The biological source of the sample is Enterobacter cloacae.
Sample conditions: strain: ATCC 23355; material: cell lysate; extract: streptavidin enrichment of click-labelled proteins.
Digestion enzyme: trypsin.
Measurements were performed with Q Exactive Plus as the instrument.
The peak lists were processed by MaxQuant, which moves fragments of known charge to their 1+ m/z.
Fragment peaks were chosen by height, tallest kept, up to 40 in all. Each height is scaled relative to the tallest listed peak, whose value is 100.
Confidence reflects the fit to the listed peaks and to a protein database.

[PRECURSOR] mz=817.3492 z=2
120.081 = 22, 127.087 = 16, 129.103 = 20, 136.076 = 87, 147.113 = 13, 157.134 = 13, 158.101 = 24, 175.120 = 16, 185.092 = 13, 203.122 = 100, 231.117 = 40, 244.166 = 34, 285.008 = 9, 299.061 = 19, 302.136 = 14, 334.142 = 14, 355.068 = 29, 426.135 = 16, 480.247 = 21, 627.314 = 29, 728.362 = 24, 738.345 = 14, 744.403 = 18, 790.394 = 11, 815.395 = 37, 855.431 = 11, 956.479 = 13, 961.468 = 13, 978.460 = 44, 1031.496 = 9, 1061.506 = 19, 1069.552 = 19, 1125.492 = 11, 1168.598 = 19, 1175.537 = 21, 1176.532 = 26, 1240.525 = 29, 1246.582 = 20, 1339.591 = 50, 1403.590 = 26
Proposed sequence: MVYDM[Oxidation]YSTFGFEK
Confidence: 99%
PTMs: oxidation on M5
Elemental formula: C75H104N14O23S2
Calculated monoisotopic mass: 1632.6840 Da
Precursor error: -0.1 ppm
Intensity explained: 59%
Backbone bonds with an ion: 9 of 12
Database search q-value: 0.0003
Neutral mass: 1632.684 Da
Order not fixed by the main ion series: M1-V2, G10-E12
Assigned peaks:
120.081 = 22 imm F, 127.087 = 16 n/a, 129.103 = 20 y1-H2O, 136.076 = 87 imm Y, 147.113 = 13 y1, 157.134 = 13 n/a, 158.101 = 24 n/a, 175.120 = 16 n/a, 185.092 = 13 n/a, 203.122 = 100 a2, 231.117 = 40 b2, 244.166 = 34 n/a, 285.008 = 9 n/a, 299.061 = 19 n/a, 302.136 = 14 n/a, 334.142 = 14 GFE internal, 355.068 = 29 n/a, 426.135 = 16 YDM[Oxidation] internal, 480.247 = 21 y4, 627.314 = 29 y5, 728.362 = 24 y6, 738.345 = 14 n/a, 744.403 = 18 n/a, 790.394 = 11 n/a, 815.395 = 37 y7, 855.431 = 11 n/a, 956.479 = 13 n/a, 961.468 = 13 n/a, 978.460 = 44 y8, 1031.496 = 9 n/a, 1061.506 = 19 n/a, 1069.552 = 19 n/a, 1125.492 = 11 y9, 1168.598 = 19 n/a, 1175.537 = 21 n/a, 1176.532 = 26 n/a, 1240.525 = 29 y10, 1246.582 = 20 n/a, 1339.591 = 50 y11-CH4SO, 1403.590 = 26 y11